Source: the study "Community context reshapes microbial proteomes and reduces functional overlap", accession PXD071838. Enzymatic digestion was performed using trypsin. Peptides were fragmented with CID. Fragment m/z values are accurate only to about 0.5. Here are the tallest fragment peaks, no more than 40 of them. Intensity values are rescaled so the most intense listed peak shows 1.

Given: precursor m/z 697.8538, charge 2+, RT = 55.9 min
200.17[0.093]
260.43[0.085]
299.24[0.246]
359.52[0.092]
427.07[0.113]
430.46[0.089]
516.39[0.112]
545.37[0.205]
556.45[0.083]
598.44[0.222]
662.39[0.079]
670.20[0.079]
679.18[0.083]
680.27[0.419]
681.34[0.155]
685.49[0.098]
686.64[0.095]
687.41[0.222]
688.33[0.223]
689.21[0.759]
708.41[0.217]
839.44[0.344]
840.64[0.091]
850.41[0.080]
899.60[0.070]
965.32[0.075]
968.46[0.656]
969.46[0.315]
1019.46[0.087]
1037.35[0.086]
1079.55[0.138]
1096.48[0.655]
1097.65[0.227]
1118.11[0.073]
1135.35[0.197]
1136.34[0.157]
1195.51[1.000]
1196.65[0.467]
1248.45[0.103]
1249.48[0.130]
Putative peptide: AQVQEMYDAVLK
Confidence: 99%
PTMs: none
Formula: C61H99N15O20S
Bonds covered: 10 of 11
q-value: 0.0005
Protein match: Cellobiose phosphorylase (SAMN02745229_03501, A0A1M6DC32)
Position in protein: 543-554
Taxon: Butyrivibrio fibrisolvens
Measured neutral mass: 1393.693 Da
Order taken from the database: A9-V10
Annotation:
200.17[0.093] [b2]
260.43[0.085] [y2]
299.24[0.246] [b3]
359.52[0.092] [none]
427.07[0.113] [b4]
430.46[0.089] [y4]
516.39[0.112] [none]
545.37[0.205] [y5]
556.45[0.083] [b5]
598.44[0.222] [y10++]
662.39[0.079] [y11++]
670.20[0.079] [b6-NH3]
679.18[0.083] [none]
680.27[0.419] [none]
681.34[0.155] [none]
685.49[0.098] [none]
686.64[0.095] [none]
687.41[0.222] [b6]
688.33[0.223] [none]
689.21[0.759] [parent-H2O++]
708.41[0.217] [y6]
839.44[0.344] [y7]
840.64[0.091] [none]
850.41[0.080] [b7]
899.60[0.070] [none]
965.32[0.075] [b8]
968.46[0.656] [y8]
969.46[0.315] [y8 M+1]
1019.46[0.087] [b9-NH3]
1037.35[0.086] [none]
1079.55[0.138] [y9-NH3]
1096.48[0.655] [y9]
1097.65[0.227] [y9 M+1]
1118.11[0.073] [none]
1135.35[0.197] [b10]
1136.34[0.157] [b10 M+1]
1195.51[1.000] [y10]
1196.65[0.467] [y10 M+1]
1248.45[0.103] [b11]
1249.48[0.130] [none]